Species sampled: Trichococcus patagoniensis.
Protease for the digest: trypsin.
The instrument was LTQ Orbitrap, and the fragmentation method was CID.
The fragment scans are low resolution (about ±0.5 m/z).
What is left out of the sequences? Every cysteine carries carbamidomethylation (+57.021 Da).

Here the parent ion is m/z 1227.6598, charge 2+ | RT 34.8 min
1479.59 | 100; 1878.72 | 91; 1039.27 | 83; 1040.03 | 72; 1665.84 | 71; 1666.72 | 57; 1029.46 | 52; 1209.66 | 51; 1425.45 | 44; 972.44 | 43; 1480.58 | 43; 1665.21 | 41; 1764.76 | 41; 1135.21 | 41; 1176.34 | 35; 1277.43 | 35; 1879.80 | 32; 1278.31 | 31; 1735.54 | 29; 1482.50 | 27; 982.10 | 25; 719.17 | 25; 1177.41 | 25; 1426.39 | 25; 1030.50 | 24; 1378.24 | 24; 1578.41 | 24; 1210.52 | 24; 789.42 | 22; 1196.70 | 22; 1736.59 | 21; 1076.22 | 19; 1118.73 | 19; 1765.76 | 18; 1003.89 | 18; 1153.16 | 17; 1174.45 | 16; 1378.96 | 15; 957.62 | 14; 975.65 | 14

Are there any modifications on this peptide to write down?
No, nothing to report.

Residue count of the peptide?
The peptide is 24 residues long.

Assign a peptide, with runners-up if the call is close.
GQYVKNVSVTTTFGPGVKVDASSL (0.99)

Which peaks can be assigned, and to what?
719.17 (y7), 972.44 (y10), 1029.46 (y11), 1176.34 (y12), 1277.43 (y13), 1378.24 (y14), 1479.59 (y15), 1578.41 (y16), 1665.84 (y17), 1764.76 (y18), 1878.72 (y19), 1003.89 (y20²⁺), 1135.21 (y22²⁺), 789.42 (b7), 1076.22 (b10), 1425.45 (b13), 1482.50 (b14), 1735.54 (b17), 982.10 (b19²⁺), 1039.27 (b20²⁺), 1030.50 (y11 M+1), 1278.31 (y13 M+1), 1426.39 (b13 M+1), 1480.58 (y15 M+1), 1666.72 (y17 M+1), 1736.59 (b17 M+1), 1765.76 (y18 M+1), 1879.80 (y19 M+1)

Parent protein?
Large ribosomal subunit protein uL1 (rplA, A0A2T5IJB3), residues 206 to 229.

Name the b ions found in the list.
b7, b10, b13, b14, b17, b19 and b20.

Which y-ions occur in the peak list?
y7, y10, y11, y12, y13, y14, y15, y16, y17, y18, y19, y20 and y22.